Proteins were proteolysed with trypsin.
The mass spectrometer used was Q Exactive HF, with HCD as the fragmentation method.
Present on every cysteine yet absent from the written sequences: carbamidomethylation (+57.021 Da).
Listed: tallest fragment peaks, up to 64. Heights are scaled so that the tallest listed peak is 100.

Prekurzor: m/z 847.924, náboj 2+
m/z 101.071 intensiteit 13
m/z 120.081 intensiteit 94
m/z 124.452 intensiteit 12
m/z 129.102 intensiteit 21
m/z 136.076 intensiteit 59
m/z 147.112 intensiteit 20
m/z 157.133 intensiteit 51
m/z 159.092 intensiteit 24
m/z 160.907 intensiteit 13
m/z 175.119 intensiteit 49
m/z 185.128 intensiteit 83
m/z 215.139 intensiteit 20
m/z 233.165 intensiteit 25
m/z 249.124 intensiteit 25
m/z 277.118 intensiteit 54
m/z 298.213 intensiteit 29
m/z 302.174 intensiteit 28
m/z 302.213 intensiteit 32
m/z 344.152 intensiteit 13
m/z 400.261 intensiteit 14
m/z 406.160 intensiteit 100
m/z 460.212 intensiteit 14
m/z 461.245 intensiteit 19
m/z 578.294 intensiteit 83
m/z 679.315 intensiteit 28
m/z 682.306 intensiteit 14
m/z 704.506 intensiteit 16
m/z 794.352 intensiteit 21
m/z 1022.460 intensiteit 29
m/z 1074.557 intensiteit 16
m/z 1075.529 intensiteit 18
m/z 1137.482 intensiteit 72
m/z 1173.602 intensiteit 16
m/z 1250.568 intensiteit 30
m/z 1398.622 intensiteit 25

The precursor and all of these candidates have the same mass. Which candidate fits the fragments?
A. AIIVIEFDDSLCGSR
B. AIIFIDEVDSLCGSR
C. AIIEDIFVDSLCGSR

Option B.

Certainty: 99%
Peaks accounted for: 120.081 (immonium F), 157.133 (a_2), 175.119 (y_1), 185.128 (b_2), 298.213 (b_3), 679.315 (y_6), 794.352 (y_7), 1022.460 (y_9), 1137.482 (y_10), 1250.568 (y_11)